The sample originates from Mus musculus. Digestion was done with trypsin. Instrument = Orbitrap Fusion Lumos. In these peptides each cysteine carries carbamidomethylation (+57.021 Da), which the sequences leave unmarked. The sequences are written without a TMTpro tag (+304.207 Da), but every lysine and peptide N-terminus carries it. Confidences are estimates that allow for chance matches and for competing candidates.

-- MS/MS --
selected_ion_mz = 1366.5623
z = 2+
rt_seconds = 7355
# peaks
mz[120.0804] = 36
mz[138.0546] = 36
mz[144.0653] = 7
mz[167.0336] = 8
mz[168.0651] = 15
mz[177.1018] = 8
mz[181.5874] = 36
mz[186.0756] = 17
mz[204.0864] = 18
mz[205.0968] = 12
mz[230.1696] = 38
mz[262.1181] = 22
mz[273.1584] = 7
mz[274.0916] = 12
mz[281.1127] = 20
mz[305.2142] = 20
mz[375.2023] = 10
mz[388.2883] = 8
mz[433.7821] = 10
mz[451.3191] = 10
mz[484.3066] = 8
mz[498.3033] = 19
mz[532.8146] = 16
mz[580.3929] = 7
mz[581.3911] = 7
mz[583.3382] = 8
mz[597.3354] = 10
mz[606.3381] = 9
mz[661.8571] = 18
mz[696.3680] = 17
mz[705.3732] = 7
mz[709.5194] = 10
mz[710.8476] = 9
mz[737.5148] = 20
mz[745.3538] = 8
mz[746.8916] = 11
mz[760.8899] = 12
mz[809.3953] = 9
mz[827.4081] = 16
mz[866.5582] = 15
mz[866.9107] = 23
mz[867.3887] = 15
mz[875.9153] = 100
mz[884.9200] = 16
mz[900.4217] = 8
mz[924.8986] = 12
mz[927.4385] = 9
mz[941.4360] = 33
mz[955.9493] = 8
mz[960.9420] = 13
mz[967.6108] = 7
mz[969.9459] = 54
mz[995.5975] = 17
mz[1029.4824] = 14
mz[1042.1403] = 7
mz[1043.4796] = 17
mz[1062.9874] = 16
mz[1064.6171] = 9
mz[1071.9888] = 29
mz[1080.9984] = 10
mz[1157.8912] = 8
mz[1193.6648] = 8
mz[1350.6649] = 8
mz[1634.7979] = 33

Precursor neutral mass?
That works out to 2731.110 Da: (m/z − 1.00728) × 2.

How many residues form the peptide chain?
Number of residues: 17.

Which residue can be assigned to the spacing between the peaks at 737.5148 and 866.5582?
The peaks are 129.0434 apart, matching glutamate (E) with residue mass 129.0426.

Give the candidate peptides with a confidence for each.
KEES(ph)EES(ph)EDDMGFGLFD
Estimated confidence: high

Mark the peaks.
imm. F (120.0804) | y2 (281.1127) | intact tag (305.2142) | a1 (709.5194) | b1 (737.5148) | b2 (866.5582) | b9-H3PO4 2+ (867.3887) | b10-H3PO4 2+ (924.8986) | a3 (967.6108) | b3 (995.5975) | b4-H3PO4 (1064.6171) | b5-H3PO4 (1193.6648)

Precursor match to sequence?
Compared with the calculated m/z (1366.5646), the error amounts to -1.7 ppm.

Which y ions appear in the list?
y2.

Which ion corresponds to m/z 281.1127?
The ion y2 accounts for m/z 281.1127: the last 2 residues (FD), charge 1+.

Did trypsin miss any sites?
1, namely after K1.